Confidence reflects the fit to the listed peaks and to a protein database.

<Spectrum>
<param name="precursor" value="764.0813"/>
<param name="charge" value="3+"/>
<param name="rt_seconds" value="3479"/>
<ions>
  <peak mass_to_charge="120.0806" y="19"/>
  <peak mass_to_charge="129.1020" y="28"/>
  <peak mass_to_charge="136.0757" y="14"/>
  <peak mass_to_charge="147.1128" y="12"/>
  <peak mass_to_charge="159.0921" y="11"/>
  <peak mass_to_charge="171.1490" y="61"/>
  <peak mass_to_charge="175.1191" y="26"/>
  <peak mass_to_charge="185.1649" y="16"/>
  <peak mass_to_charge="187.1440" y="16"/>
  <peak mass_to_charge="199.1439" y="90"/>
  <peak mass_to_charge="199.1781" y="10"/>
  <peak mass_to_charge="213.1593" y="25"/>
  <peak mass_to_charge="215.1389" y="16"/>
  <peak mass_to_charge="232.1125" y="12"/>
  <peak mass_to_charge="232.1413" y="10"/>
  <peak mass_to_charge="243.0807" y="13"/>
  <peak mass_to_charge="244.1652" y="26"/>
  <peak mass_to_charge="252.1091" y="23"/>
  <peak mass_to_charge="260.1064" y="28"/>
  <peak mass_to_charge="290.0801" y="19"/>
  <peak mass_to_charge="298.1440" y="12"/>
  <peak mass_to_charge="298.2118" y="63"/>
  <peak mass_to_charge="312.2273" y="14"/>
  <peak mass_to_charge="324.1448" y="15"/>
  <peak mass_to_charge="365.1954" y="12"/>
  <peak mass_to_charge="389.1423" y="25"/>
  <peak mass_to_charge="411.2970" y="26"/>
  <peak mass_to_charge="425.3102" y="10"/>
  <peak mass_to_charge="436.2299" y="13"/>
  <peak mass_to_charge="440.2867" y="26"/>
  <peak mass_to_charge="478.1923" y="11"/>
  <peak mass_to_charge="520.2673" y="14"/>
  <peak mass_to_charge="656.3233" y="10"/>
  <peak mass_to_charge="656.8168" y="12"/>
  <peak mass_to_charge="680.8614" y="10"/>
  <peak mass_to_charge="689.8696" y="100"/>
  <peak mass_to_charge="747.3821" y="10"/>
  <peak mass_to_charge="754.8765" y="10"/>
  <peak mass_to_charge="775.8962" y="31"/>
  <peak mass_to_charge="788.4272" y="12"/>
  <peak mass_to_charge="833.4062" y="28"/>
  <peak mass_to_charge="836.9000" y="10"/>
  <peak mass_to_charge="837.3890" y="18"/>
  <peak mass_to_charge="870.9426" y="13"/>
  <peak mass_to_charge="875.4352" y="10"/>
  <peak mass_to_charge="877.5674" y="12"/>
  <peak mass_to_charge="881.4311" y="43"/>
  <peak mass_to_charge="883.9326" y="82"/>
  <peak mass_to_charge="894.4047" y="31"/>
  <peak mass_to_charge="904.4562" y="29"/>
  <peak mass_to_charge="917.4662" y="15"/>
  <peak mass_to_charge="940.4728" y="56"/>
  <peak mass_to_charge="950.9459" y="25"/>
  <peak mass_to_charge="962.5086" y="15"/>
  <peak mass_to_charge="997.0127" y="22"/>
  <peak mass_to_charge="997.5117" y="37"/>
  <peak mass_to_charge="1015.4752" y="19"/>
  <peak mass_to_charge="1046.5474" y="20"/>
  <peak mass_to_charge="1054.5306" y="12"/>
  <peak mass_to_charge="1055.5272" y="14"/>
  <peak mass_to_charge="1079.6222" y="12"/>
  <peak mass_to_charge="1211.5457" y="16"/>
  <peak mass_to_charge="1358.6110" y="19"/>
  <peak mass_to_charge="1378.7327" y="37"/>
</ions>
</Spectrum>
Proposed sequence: VVVLITDGDPSDSDKYGIIKR
Probability: 99%
Molecular formula: C101H168N26O34
Mass error: +0.2 ppm
Backbone bonds with an ion: 12 of 20
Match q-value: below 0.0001
Observed mass: 2289.222 Da
Order not fixed by the main ion series: P10-D12, S13-D14, K15-G17, I18-K20
Fragment annotation:
136.0757  immonium Y
171.1490  a_2
175.1191  y_1
185.1649  VL-CO internal
187.1440  IT-CO internal
199.1439  b_2
213.1593  VL internal
215.1389  IT internal
298.2118  b_3
312.2273  VVL internal
411.2970  b_4
425.3102  VVLI internal
680.8614  y_12-H2O 2+
689.8696  y_12 2+
747.3821  y_13 2+
775.8962  y_14 2+
833.4062  y_15 2+
877.5674  y_7
881.4311  b_17 2+
883.9326  y_16 2+
940.4728  y_17 2+
997.0127  y_18 2+
997.5117  y_18 2+ iso1
1046.5474  y_19 2+
1079.6222  y_9
1378.7327  y_12

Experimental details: The sample originates from Dicentrarchus labrax. Recorded for this sample: material: blood serum. Peptides were generated by digestion with trypsin. Instrument for these spectra: Orbitrap Exploris 480.